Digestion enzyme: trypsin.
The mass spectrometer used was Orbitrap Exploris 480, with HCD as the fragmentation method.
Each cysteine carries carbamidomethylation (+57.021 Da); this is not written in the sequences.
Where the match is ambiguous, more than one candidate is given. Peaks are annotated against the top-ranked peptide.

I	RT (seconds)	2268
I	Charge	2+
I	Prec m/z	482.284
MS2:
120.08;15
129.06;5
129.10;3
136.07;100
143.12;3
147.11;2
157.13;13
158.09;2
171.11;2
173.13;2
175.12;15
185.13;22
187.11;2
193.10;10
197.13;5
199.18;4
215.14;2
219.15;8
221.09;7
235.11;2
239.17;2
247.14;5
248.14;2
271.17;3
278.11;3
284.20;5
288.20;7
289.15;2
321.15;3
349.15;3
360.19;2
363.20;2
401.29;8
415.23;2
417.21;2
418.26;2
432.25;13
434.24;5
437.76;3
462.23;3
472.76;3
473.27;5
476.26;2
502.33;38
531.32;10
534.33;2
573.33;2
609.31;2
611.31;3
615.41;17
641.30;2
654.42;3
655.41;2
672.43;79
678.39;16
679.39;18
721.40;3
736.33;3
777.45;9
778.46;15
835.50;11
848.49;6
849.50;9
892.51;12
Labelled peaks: {"y1": 175.12, "y2": 288.20, "y3": 401.29, "y4": 502.33, "y5": 615.41, "y6": 672.43, "y7": 835.50, "y7^2": 418.26, "y8": 892.51, "b2": 129.06, "b4": 349.15, "b5": 462.23, "y1-17": 158.09, "y2-17": 271.17, "y6-18": 654.42, "y6-17": 655.41, "y8-18^2": 437.76, "a4": 321.15, "prec-18^2": 473.27, "internal GL-28": 143.12, "internal GL": 171.11, "internal GY-28": 193.10, "internal LT-18": 197.13, "internal LT": 215.14, "internal GY": 221.09, "internal GYG": 278.11, "Y immonium": 136.07}
Rank 1: AGYGLTLLR - 99%
Modified residues: none; Molecular formula: C44H74N12O12; Theoretical neutral mass: 962.5549 Da; Explained intensity: 62%; Backbone bonds with an ion: 8 of 8; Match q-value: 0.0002; Observed mass: 962.553 Da; Order not shown by the fragments: none